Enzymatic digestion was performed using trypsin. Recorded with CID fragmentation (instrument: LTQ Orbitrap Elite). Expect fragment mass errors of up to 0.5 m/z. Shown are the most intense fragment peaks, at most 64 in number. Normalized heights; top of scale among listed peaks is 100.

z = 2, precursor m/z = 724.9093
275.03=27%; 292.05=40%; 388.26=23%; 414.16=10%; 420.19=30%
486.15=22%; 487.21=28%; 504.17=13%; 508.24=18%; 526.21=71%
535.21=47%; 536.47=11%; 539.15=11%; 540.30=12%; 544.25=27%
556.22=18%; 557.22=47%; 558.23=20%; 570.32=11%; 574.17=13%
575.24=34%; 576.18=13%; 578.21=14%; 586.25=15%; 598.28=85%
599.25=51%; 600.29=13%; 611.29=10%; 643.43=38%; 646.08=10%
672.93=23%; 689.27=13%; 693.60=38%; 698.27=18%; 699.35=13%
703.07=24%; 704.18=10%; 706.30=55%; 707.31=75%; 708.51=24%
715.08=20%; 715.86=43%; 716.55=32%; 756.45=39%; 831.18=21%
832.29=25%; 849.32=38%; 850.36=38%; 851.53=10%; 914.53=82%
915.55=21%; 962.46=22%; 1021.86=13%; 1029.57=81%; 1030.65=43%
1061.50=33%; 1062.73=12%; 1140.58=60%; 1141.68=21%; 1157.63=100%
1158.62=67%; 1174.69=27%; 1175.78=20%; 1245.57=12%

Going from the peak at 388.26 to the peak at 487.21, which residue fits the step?
Observed difference: 98.95. Matching residue: valine (V). Residue mass: 99.07.

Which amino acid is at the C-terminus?
Lysine (K)

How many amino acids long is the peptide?
14 residues in total.

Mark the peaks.
| m/z | ion |
|---|---|
| 388.26 | y4 |
| 487.21 | y5 |
| 586.25 | y6 |
| 756.45 | y8 |
| 914.53 | y10 |
| 1029.57 | y11 |
| 1157.63 | y12 |
| 643.43 | y13^2 |
| 292.05 | b2 |
| 420.19 | b3 |
| 535.21 | b4 |
| 962.46 | b9 |
| 1061.50 | b10 |
| 1174.69 | b11 |
| 1245.57 | b12 |
| 574.17 | b5-H2O |
| 575.24 | b5-NH3 |
| 275.03 | b2-NH3 or y3 |
| 715.86 | p-H2O^2 |
| 576.18 | b5-NH3 isotope |
| 915.55 | y10 isotope |
| 1030.65 | y11 isotope |
| 1158.62 | y12 isotope |
| 1175.78 | b11 isotope |

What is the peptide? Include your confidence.
YKQDGTGLVVIAGK
How sure: 99%

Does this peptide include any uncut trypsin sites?
The peptide has 1, after K2.